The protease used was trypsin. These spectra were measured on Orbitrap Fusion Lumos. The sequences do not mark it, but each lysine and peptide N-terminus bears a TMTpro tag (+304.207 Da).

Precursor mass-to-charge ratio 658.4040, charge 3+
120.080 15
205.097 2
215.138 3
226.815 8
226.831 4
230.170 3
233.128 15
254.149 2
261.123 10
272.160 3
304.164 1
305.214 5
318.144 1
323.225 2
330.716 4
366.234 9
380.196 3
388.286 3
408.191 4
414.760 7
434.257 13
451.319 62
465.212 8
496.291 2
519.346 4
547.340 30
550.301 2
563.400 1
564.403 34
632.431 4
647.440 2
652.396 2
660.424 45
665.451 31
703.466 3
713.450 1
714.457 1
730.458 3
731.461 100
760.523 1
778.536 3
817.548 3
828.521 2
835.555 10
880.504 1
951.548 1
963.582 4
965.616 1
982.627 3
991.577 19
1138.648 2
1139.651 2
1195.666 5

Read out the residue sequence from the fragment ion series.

Precursor m/z 658.4040, charge 3+, neutral mass 1972.190 Da.

Starting from water plus a proton (19.018), the y series reads from the C-terminus:
y1 451.319: +432.301 = K(+304.21)
y2 564.403: +113.084 = L/I
y3 665.451: +101.048 = T
y4 778.536: +113.085 = L/I
y5 835.555: +57.019 = G
y6 982.627: +147.072 = F
From: last y ion; to: whole peptide (MH+); difference: 990.57 = a gap, not read here

Starting from a proton (1.007), the b series reads from the N-terminus:
b1 434.257: +433.250 = E with the terminal +304.21
b2 547.340: +113.083 = L/I
b3 660.424: +113.084 = L/I
b4 731.461: +71.037 = A
b5 828.521: +97.060 = P
b6 991.577: +163.056 = Y
b7 1138.648: +147.071 = F
b8 1195.666: +57.018 = G

Record: peptide ELIAPYFGLTLK, matched; mass 1972.189 Da, calculated. The masses do not tell L from I, so that choice is not read from the ladders.

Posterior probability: 0.99
Ion assignments:
imm F: 120.080
internal-FG: 205.097
internal-LT: 215.138
internal-PY-CO: 233.128
internal-GLT-H2O: 254.149
internal-PY: 261.123
internal-GLT: 272.160
tag ion: 305.214
internal-PYF: 408.191
b1: 434.257
y1: 451.319
internal-PYFG: 465.212
a2: 519.346
b2: 547.340
y2: 564.403
a3: 632.431
y3-H2O: 647.440
prec-H2O^3+: 652.396
b3: 660.424
y3: 665.451
a4: 703.466
b4-H2O: 713.450
b4: 731.461
y4-H2O: 760.523
y4: 778.536
y5-H2O: 817.548
b5: 828.521
y5: 835.555
a6: 963.582
y6: 982.627
b6: 991.577
b7: 1138.648
b7 13C: 1139.651
b8: 1195.666